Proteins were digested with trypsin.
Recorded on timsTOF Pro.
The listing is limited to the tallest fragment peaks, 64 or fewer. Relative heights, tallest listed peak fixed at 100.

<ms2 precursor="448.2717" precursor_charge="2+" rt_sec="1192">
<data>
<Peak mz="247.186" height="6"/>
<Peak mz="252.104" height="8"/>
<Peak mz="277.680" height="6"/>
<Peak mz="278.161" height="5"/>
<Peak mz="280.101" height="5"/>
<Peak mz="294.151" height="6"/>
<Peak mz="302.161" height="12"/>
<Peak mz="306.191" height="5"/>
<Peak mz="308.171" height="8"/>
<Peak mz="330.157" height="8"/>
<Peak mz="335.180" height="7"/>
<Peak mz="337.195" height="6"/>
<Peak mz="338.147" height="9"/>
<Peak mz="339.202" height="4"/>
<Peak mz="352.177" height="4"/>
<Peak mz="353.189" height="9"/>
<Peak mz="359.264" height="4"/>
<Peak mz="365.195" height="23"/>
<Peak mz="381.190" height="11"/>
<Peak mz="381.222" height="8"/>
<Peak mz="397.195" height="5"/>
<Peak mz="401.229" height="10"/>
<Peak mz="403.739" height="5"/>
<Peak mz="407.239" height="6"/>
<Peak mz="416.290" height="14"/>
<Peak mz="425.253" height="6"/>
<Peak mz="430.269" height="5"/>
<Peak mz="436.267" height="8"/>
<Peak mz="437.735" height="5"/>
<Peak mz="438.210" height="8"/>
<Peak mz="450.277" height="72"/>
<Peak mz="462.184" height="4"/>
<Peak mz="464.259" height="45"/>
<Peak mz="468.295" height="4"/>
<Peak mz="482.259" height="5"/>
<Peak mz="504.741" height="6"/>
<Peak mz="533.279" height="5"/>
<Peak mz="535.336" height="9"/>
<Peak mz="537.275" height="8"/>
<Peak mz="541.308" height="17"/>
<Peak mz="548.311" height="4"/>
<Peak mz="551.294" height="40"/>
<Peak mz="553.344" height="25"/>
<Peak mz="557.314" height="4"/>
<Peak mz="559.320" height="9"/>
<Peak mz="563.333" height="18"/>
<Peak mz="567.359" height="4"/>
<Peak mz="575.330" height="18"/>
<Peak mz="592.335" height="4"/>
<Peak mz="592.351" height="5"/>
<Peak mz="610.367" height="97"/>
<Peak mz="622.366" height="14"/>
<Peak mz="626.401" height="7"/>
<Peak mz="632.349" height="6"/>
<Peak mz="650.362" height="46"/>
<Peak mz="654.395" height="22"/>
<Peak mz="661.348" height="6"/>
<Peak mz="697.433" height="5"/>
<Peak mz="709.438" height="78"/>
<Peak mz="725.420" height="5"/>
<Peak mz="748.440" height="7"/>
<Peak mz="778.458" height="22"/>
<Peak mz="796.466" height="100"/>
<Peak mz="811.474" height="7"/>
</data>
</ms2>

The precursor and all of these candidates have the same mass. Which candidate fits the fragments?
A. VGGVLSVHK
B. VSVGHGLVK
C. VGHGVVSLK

Which one? B, VSVGHGLVK.

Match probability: 99%
Explained peaks: 308.171 HGL internal, 359.264 y3, 365.195 GHGL internal, 381.190 SVGH internal, 407.239 HGLV internal, 416.290 y4, 537.275 b6, 553.344 y5, 610.367 y6, 622.366 a7, 632.349 b7-H2O, 650.362 b7, 709.438 y7, 778.458 y8-H2O, 796.466 y8